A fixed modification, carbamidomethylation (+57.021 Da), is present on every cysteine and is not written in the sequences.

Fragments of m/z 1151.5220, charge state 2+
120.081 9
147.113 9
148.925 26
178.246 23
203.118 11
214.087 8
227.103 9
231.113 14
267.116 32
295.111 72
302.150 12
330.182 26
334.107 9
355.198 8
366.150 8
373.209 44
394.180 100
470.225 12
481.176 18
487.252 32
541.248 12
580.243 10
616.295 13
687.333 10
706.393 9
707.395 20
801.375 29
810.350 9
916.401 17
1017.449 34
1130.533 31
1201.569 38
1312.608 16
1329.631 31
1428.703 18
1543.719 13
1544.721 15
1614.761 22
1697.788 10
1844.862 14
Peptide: M(+15.99)FVFM(+15.99)ADVQALTDNAENPEK
Confidence: 99%
Lower-ranked matches: none found
Modified residues: oxidation on M1 and oxidation on M5; Bonds covered: 17 of 19; Measured neutral mass: 2301.029 Da; Residues whose order the peaks leave open: M1-F2, P18-E19
Explained peaks: immonium F at 120.081; y1 at 147.113; int(PE) at 227.103; b2-CH4SO at 231.113; a2 at 267.116; b2 at 295.111; b3-CH4SO at 330.182; int(M(+15.99)AD) at 334.107; y3-H2O at 355.198; int(FM(+15.99)A) at 366.150; y3 at 373.209; b3 at 394.180; y4-NH3 at 470.225; int(FM(+15.99)AD) at 481.176; y4 at 487.252; b4 at 541.248; y5 at 616.295; y6 at 687.333; y7 at 801.375; b7-CH4SO at 810.350; y8 at 916.401; y9 at 1017.449; y10 at 1130.533; y11 at 1201.569; y12-NH3 at 1312.608; y12 at 1329.631; y13 at 1428.703; y14 at 1543.719; y14 13C at 1544.721; y15 at 1614.761; y16-CH4SO at 1697.788; y17-CH4SO at 1844.862

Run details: Biological source: Prevotella intermedia ATCC 25611 = DSM 20706. Recorded for this sample: strain: ATCC 25611. Cleavage enzyme: trypsin. Measurements were performed with Orbitrap Fusion Lumos as the instrument.